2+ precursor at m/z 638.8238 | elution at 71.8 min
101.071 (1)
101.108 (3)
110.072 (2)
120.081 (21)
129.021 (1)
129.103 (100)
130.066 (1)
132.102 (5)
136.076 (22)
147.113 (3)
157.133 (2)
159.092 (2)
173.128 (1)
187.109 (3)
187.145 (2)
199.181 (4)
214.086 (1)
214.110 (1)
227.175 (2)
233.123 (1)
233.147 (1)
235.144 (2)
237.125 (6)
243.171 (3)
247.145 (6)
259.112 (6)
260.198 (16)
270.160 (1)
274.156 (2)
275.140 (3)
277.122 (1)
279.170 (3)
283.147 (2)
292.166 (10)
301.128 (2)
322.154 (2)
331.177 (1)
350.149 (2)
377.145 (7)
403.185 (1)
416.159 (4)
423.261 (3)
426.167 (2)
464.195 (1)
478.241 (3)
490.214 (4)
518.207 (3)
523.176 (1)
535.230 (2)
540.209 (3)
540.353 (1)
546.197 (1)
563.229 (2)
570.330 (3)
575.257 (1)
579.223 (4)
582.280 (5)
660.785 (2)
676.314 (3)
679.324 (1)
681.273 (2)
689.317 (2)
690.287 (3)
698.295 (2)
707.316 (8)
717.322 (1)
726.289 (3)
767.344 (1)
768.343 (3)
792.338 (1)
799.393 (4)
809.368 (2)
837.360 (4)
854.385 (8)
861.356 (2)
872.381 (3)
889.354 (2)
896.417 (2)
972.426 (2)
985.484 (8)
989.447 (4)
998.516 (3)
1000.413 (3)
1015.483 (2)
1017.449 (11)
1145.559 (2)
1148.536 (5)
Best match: KYWNDFYKI
Conf.: confident, 99%
Calculated monoisotopic mass: 1275.6288 Da; Matched intensity: 44%; Bonds covered: 7 of 8; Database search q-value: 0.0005
What each peak is:
101.11: a1
120.08: imm. F
132.10: y1
136.08: imm. Y
159.09: imm. W
243.17: y2-17
260.20: y2
274.16: b2-18
275.14: b2-17
292.17: b2
377.15: internal-NDF
416.16: internal-WND
423.26: y3
426.17: internal-DFY
464.20: internal-YWN
478.24: b3
540.21: internal-NDFY
563.23: internal-WNDF
570.33: y4
575.26: b4-17
579.22: internal-YWND
679.32: a5
690.29: b5-17
707.32: b5
799.39: y6
837.36: b6-17
854.39: b6
985.48: y7
1000.41: b7-17
1017.45: b7
1148.54: y8

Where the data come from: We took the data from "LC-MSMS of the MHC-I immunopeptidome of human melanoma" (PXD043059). Sample species: Homo sapiens. Conditions of this sample: extract: MHC class I immunoprecipitated peptides. Note that the peptides were measured with no protease digestion. Acquisition instrument: orbitrap.